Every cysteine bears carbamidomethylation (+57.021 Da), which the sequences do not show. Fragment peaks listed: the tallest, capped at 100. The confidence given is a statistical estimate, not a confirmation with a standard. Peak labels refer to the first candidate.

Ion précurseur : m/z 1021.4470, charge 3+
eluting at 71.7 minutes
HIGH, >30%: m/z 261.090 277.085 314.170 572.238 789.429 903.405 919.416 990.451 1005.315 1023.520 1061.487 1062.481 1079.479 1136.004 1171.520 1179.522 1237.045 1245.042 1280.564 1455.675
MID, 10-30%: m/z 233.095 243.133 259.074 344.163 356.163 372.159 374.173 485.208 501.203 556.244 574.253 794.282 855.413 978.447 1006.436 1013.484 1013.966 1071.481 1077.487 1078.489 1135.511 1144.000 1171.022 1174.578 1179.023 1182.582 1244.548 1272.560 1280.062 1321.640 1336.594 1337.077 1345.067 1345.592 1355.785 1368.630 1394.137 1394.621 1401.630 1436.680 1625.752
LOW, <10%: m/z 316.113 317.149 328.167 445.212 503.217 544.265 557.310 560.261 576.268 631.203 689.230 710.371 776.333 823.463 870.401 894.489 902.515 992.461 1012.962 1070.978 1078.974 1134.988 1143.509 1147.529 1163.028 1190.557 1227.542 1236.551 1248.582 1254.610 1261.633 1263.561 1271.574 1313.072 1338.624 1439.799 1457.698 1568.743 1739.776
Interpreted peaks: 233.095 [a2] | 261.090 [b2] | 314.170 [int. IEA] | 316.113 [int. AED] | 356.163 [b3-H2O] | 374.173 [b3] | 445.212 [int. MIEA] | 485.208 [b4-H2O] | 503.217 [b4] | 544.265 [y4] | 556.244 [b5-H2O] | 574.253 [b5] | 870.401 [y15²⁺] | 903.405 [y7] | 990.451 [y8] | 1013.966 [y18²⁺] | 1061.487 [y9] | 1062.481 [y19-H2O²⁺] | 1071.481 [y19²⁺] | 1136.004 [y20²⁺] | 1171.520 [y21²⁺] | 1174.578 [y10] | 1245.042 [y22²⁺] | 1280.564 [y23²⁺] | 1313.072 [y24-CH4SO²⁺] | 1321.640 [y11] | 1345.067 [y24²⁺] | 1401.630 [y25²⁺] | 1436.680 [y12] | 1739.776 [y15]
Sequence: EMIEAM[Oxidation]AEDSSLN[Deamidated]STDFIASPFDHMTR
Assignment confidence: 75%
Measured neutral mass: 3061.319 Da

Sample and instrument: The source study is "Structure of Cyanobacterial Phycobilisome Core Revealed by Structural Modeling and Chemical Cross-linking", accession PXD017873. The specimen is from Synechocystis sp. PCC 6803 substr. GT-S. For digestion, trypsin was used. Data acquired on Q Exactive HF.